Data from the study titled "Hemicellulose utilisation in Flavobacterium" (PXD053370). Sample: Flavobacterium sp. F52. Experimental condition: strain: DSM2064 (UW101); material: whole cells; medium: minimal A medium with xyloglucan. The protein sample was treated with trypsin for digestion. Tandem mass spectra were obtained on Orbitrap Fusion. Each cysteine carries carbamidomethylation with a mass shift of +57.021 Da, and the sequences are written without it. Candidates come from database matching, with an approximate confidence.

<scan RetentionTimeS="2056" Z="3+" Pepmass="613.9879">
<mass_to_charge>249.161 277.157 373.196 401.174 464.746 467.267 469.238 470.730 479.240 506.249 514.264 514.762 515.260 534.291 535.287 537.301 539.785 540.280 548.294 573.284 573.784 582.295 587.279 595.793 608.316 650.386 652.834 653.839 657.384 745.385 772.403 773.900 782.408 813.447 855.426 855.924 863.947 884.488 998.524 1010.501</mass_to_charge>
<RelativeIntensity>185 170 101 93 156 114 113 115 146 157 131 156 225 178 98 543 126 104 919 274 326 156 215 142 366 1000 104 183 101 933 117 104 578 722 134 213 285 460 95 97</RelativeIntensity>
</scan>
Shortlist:
* LYKEPNPNAYLATFAK (90%)
Modified residues: none | Formula: C87H130N20O24 | Calculated monoisotopic mass: 1838.9567 Da | Mass error: -8.0 ppm | Share of listed intensity explained: 77% | Cleavages seen: 9 of 15 | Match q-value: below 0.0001 | Measured neutral mass: 1838.942 Da
Labelled peaks: 249.161 a2; 277.157 b2; 373.196 b6++; 469.238 KEPN internal; 514.264 b9++; 514.762 b9++ isotope; 534.291 b4; 537.301 y5; 539.785 y10-NH3++; 548.294 y10++; 587.279 b10-NH3++; 595.793 b10++; 608.316 precursor-NH3+++; 650.386 y6; 653.839 y12++; 745.385 b6; 773.900 y14-NH3++; 782.408 y14++; 813.447 y7; 855.426 y15-NH3++; 855.924 y15-NH3++ isotope; 863.947 y15++; 884.488 y8; 998.524 y9